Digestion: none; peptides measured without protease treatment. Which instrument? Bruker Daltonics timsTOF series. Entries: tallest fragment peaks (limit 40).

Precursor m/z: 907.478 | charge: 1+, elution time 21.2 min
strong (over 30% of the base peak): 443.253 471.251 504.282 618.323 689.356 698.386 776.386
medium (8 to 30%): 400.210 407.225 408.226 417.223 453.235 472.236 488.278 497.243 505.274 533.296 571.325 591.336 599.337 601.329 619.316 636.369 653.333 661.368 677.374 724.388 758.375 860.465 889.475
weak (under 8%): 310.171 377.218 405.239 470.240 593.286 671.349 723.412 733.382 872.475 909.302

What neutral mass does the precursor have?
906.471 Da, obtained as 1 × (m/z − 1.00728).

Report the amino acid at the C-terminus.
Leucine or isoleucine (L/I)

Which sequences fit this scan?
SPSKAFASL [near certain]

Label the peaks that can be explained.
400.210 = b4 | 443.253 = a5 | 453.235 = b5-H2O | 471.251 = b5 | 618.323 = b6 | 619.316 = b6 M+1 | 636.369 = y6 | 661.368 = a7 | 671.349 = b7-H2O | 689.356 = b7 | 723.412 = y7 | 758.375 = b8-H2O | 776.386 = b8 | 889.475 = precursor-H2O

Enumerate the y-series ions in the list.
y6 and y7.

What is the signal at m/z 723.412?
Assignment for m/z 723.412: y7, i.e. the last 7 residues (SKAFASL), charge 1+.